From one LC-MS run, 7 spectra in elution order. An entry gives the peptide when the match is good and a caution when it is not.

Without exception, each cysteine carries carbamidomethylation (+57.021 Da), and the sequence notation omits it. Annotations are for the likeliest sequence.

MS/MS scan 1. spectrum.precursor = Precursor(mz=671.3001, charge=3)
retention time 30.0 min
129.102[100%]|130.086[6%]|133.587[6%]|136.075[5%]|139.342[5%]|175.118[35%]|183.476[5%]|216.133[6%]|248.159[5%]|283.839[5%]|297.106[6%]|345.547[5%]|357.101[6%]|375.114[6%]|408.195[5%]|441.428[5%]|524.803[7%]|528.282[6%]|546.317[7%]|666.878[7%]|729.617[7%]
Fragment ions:
m/z 129.10: b2^2+
m/z 175.12: y1
Peptide call: KKLQEMVS(ph)SIQAS(ph)MDR via the M+1 peak
Assignment confidence: very low, 15%
Could also be: KKLQEMVSS(ph)IQAS(ph)MDR via the M+1 peak (very low, 15%); KKLQEMVS(ph)S(ph)IQASMDR via the M+1 peak (very low, 10%)
Precursor neutral mass: 2010.878 Da (M+1 peak)

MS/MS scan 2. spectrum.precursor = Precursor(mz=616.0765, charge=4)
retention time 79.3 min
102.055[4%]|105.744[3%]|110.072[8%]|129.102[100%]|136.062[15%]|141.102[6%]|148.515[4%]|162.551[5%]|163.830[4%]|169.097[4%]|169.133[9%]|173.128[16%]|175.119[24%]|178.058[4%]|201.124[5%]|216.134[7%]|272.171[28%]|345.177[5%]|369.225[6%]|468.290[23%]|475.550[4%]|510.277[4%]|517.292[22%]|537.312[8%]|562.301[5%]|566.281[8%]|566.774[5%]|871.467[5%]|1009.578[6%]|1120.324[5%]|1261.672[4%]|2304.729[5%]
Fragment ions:
m/z 102.06: immonium E
m/z 175.12: y1
m/z 272.17: y2
m/z 369.23: y3
Peptide call: KVLS(ph)LKQLLFPAEEDNGAGPPR via the M+2 peak
Assignment confidence: low, 60%
Could also be: none in contention
Precursor neutral mass: 2460.277 Da (M+2 peak)

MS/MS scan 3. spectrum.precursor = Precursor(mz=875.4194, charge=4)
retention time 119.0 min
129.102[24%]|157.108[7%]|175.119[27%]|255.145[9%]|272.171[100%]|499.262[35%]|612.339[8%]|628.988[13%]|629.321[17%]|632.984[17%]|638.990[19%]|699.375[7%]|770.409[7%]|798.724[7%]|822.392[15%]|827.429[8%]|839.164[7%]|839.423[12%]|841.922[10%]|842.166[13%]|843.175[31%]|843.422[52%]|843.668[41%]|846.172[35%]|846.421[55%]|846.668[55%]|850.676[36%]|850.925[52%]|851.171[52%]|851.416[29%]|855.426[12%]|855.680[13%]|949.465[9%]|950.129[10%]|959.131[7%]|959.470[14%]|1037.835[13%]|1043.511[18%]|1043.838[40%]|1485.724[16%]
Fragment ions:
m/z 157.11: y1-18
m/z 175.12: y1
m/z 255.15: y2-17
m/z 272.17: y2
m/z 499.26: b4
m/z 612.34: b5
m/z 699.38: b6
m/z 770.41: b7
m/z 798.72: b23^3+
m/z 827.43: b8
m/z 850.68: prec-98^4+
m/z 850.93: prec-98^4+ M+1
m/z 851.17: prec-98^4+ M+2
m/z 851.42: prec-98^4+ M+3
m/z 949.47: y10-98
m/z 959.13: b29^3+
m/z 959.47: b29^3+ M+1
m/z 1485.72: b15
Peptide call: RVQDLSAGGQGSLTDSGPERRPEGPGAQAPSS(ph)PR via the M+1 peak
Assignment confidence: medium, 80%
Could also be: RVQDLSAGGQGSLTDSGPERRPEGPGAQAPS(ph)SPR via the M+1 peak (very low, 10%)
From protein: Alpha-taxilin (TXLNA, P40222)
Precursor neutral mass: 3497.648 Da (M+1 peak)

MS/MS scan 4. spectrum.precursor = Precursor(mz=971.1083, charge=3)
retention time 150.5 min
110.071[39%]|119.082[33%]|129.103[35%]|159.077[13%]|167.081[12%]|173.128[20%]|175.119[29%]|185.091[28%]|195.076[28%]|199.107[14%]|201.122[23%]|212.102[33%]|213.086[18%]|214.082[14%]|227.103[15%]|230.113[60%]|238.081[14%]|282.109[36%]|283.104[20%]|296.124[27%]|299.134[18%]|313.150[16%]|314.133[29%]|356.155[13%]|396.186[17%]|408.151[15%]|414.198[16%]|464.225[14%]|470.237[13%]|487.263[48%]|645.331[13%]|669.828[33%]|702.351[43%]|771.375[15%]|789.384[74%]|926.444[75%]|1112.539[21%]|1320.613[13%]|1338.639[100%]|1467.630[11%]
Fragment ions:
m/z 110.07: immonium H
m/z 159.08: internal AS
m/z 167.08: internal PS-18
m/z 173.13: internal SL-28
m/z 175.12: y1
m/z 185.09: internal PS
m/z 199.11: internal TP
m/z 201.12: internal SL
m/z 212.10: b2-18
m/z 213.09: b2-17
m/z 227.10: internal EP
m/z 230.11: b2
m/z 296.12: internal PES-18
m/z 299.13: b3-18
m/z 313.15: internal PSQ
m/z 314.13: internal PES
m/z 356.16: b4-18
m/z 414.20: internal TPSQ
m/z 470.24: y4-17
m/z 487.26: y4
m/z 645.33: y6
m/z 669.83: y13^2+
m/z 702.35: y7
m/z 771.38: y8-18
m/z 789.38: y8
m/z 926.44: y9
m/z 1112.54: y11
m/z 1338.64: y13
Peptide call: TQSGSSLS(ph)LASAATTEPESVHSGGTPSQR via the M+1 peak
Assignment confidence: very low, 25%
Could also be: TQSGSS(ph)LSLASAATTEPESVHSGGTPSQR via the M+1 peak (very low, 15%); TQSGSSLSLAS(ph)AATTEPESVHSGGTPSQR via the M+1 peak (very low, 15%); TQSGSSLSLASAAT(ph)TEPESVHSGGTPSQR via the M+1 peak (very low, 10%)
Precursor neutral mass: 2910.303 Da (M+1 peak)

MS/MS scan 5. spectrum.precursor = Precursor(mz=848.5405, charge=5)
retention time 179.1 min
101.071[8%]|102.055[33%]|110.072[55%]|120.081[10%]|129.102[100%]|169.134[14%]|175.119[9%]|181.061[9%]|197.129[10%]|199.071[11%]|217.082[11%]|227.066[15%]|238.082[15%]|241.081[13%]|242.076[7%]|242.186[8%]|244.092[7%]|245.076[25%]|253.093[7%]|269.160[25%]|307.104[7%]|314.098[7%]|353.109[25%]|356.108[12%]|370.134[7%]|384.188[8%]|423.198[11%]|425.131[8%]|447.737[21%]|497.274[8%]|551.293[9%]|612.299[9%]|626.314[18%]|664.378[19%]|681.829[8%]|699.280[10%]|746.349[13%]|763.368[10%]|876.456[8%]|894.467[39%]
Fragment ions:
m/z 101.07: immonium Q
m/z 102.06: immonium E
m/z 110.07: immonium H
m/z 242.19: b2
m/z 269.16: y2
m/z 384.19: y3
m/z 423.20: internal DLGH
m/z 447.74: y8^2+
m/z 497.27: y4
m/z 612.30: y5
m/z 626.31: internal PGKDLD
m/z 664.38: b6
m/z 681.83: b12^2+
m/z 699.28: internal PVEEED
m/z 746.35: b13^2+
m/z 876.46: y8-18
m/z 894.47: y8
Peptide call: LKDLGHPVEEEDELES(ph)GDQEDEDDES(ph)EDPGKDLDHI via the M+1 peak
Assignment confidence: fairly high, 90%
Could also be: none in contention
PTMs: phosphorylation on S16 and phosphorylation on S26
Calculated mass: 4236.6581 Da
Matched intensity: 47%
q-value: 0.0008
From protein: General vesicular transport factor p115 (USO1, O60763)
Precursor neutral mass: 4237.666 Da (M+1 peak)
Stretches of unproven order: L1-K2, D3-H6, P7-D12, L14-D28, P29-K31, H35-I36

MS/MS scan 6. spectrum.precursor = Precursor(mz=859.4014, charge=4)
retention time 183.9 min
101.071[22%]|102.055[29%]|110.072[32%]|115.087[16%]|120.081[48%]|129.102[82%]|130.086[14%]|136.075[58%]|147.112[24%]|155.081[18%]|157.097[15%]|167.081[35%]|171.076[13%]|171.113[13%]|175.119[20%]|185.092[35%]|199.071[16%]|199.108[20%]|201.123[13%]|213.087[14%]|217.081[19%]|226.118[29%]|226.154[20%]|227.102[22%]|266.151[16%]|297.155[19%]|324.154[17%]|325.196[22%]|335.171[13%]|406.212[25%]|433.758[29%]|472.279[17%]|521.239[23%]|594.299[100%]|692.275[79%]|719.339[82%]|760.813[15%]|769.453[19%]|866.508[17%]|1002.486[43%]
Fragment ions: nothing assigned
Peptide call: no confident match
Precursor neutral mass: 3433.576 Da

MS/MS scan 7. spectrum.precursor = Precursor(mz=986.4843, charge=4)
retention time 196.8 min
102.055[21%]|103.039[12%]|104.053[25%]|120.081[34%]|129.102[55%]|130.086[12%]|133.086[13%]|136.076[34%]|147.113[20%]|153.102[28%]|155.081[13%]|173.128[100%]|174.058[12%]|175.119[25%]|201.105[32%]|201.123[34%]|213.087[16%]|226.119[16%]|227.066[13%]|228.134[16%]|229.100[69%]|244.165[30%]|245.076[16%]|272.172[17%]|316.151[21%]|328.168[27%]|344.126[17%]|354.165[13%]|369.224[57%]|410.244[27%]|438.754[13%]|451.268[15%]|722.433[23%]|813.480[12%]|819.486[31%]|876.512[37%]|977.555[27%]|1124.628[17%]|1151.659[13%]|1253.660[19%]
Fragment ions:
m/z 102.06: immonium E
m/z 104.05: immonium M
m/z 120.08: immonium F
m/z 136.08: immonium Y
m/z 155.08: internal GP
m/z 173.13: a2
m/z 175.12: y1
m/z 201.11: internal PM-28
m/z 201.12: b2
m/z 213.09: internal DP
m/z 226.12: internal PQ
m/z 229.10: internal PM
m/z 272.17: y2
m/z 316.15: b3
m/z 328.17: internal PMV
m/z 344.13: internal DPM
m/z 369.22: y3
m/z 410.24: y7^2+
m/z 438.75: y8^2+
m/z 451.27: internal PPQK
m/z 722.43: y6
m/z 819.49: y7
m/z 876.51: y8
m/z 977.56: y9
m/z 1124.63: y10
m/z 1253.66: y11
Peptide call: SLDPMVYMNDKS(ph)PLTPEKEVGYLEFTGPPQKPPR via the M+2 peak
Assignment confidence: low, 55%
Could also be: SLDPMVYMNDKSPLT(ph)PEKEVGYLEFTGPPQKPPR via the M+2 peak (very low, 30%)
From protein: Protein-tyrosine kinase 2-beta (PTK2B, Q14289)
Precursor neutral mass: 3941.908 Da (M+2 peak)

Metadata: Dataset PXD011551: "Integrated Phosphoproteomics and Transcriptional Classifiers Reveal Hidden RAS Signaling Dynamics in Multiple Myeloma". Species of origin: Homo sapiens. Enzyme: trypsin. Acquisition details: instrument Q Exactive Plus, fragmentation HCD.